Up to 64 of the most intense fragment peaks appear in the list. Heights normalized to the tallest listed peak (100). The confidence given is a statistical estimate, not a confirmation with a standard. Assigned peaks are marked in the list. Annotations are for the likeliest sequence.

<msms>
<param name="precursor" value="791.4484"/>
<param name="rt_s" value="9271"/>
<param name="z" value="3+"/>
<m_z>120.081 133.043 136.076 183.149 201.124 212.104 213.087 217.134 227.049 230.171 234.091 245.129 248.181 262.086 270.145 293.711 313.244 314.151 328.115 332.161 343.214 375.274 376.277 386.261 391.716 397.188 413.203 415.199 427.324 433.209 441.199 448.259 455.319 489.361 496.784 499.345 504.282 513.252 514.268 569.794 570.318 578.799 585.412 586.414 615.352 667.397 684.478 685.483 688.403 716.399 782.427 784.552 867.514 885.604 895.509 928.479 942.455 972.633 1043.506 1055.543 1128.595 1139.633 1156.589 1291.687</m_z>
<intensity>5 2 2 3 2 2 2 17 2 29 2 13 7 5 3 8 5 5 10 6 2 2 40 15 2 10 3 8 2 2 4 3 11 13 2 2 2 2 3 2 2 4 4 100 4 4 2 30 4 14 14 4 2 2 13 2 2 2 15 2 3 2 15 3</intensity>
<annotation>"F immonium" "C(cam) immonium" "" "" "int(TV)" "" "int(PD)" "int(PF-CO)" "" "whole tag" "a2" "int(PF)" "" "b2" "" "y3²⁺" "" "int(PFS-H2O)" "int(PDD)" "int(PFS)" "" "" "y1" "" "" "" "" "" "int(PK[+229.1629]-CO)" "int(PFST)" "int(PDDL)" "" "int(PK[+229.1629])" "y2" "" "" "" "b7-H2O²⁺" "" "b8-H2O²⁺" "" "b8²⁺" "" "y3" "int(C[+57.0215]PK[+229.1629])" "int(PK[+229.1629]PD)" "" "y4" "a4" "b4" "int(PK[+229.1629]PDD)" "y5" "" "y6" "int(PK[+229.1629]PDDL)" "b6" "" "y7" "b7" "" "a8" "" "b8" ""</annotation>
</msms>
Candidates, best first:
- TC[+57.0215]PK[+229.1629]PDDLPFSTVVPLK[+229.1629] (prob. 0.99)
Elemental formula: C103[13C]8H180N22[15N]2O30S; Precursor mass error: +0.3 ppm; Organism: Homo sapiens; Residues the ladder does not order: T1-C2, P3-K4, P5-D6, P9-F10

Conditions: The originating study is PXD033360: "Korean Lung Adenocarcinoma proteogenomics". The material is from Homo sapiens. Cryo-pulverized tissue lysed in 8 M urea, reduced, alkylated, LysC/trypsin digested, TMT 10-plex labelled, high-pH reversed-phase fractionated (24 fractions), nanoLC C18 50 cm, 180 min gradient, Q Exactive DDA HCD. Enzyme: trypsin. Instrument used: Q Exactive. Fragmentation used: HCD.